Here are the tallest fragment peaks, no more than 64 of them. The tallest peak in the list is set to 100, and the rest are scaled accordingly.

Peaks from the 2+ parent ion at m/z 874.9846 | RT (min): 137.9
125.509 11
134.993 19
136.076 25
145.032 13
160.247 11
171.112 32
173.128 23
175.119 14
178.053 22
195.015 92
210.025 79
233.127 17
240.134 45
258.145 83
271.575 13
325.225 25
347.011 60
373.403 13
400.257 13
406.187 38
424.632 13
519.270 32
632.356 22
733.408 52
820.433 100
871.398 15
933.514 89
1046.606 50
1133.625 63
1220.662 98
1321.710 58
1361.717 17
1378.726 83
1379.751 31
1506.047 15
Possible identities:
#1 LGSLGTSSLLSTLLC[Carbamidomethyl]AR (prob. 99%)
Mods: carbamidomethylation on C15 | Formula: C74H133N21O25S | Share of listed intensity explained: 63% | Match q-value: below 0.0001 | Protein's organism: Leishmania tarentolae | Measured neutral mass: 1747.955 Da | Order not shown by the fragments: L1-G2, C15-A16
Peak annotations:
y1+ 175.12
y3+ 406.19
y4+ 519.27
y5+ 632.36
y6+ 733.41
y7+ 820.43
y8+ 933.51
y9+ 1046.61
y10+ 1133.63
y11+ 1220.66
y12+ 1321.71
y13+ 1378.73
b2+ 171.11
b3+ 258.15
y13-NH3+ 1361.72
b3-H2O+ 240.13

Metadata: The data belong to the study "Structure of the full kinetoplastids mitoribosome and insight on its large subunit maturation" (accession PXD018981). Species listed for the study: Leishmania tarentolae and Trypanosoma cruzi cruzi. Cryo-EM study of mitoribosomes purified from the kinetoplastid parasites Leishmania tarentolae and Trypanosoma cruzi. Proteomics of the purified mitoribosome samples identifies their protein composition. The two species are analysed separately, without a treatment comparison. Cleavage enzyme: trypsin. How were the spectra acquired? On Q Exactive, using HCD.